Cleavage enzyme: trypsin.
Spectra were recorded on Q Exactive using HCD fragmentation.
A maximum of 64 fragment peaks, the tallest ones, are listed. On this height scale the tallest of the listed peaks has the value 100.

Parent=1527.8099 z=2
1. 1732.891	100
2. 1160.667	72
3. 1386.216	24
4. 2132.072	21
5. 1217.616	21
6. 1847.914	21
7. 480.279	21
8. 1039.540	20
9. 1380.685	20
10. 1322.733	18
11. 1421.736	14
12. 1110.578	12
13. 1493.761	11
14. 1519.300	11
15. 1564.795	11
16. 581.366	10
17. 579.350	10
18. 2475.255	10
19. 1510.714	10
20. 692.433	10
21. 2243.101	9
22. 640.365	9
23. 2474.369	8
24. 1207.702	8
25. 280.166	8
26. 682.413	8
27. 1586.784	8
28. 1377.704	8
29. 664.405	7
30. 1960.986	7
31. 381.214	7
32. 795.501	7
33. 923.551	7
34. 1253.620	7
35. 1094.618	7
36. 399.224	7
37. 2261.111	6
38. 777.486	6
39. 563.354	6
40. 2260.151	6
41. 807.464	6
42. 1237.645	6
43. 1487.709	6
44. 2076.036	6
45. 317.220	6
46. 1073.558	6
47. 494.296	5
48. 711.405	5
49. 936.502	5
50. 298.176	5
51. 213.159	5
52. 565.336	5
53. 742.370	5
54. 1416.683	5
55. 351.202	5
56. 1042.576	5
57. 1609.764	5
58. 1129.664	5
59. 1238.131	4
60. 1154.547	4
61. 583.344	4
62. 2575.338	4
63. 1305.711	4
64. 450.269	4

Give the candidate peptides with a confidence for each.
IVAPTVTLQGNLDPAALYGSHEDIVYAVK
Est. probability: 0.99

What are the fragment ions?
- y16+, 1732.89
- y26++, 1386.22
- y20+, 2132.07
- y11+, 1217.62
- y17+, 1847.91
- y4+, 480.28
- y12+, 1380.69
- b13+, 1322.73
- y27++, 1421.74
- y13+, 1493.76
- p-NH3++, 1519.30
- y14+, 1564.80
- b6+, 581.37
- y5+, 579.35
- y6+, 692.43
- y21-NH3+, 2243.10
- int PTVTLQ, 640.37
- b12+, 1207.70
- int PTV-H2O, 280.17
- b7+, 682.41
- y26-NH3++, 1377.70
- b7-H2O+, 664.41
- y18+, 1960.99
- b8+, 795.50
- b9+, 923.55
- b11+, 1094.62
- int PTVT, 399.22
- b8-H2O+, 777.49
- b6-H2O+, 563.35
- y7+, 807.46
- y23++, 1237.65
- y3+, 317.22
- y9+, 1073.56
- y8+, 936.50
- int PTV, 298.18
- b2+, 213.16
- b25+, 2575.34
- b13-NH3+, 1305.71

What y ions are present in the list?
y3, y4, y5, y6, y7, y8, y9, y11, y12, y13, y14, y16, y17, y18, y20, y23, y26 and y27.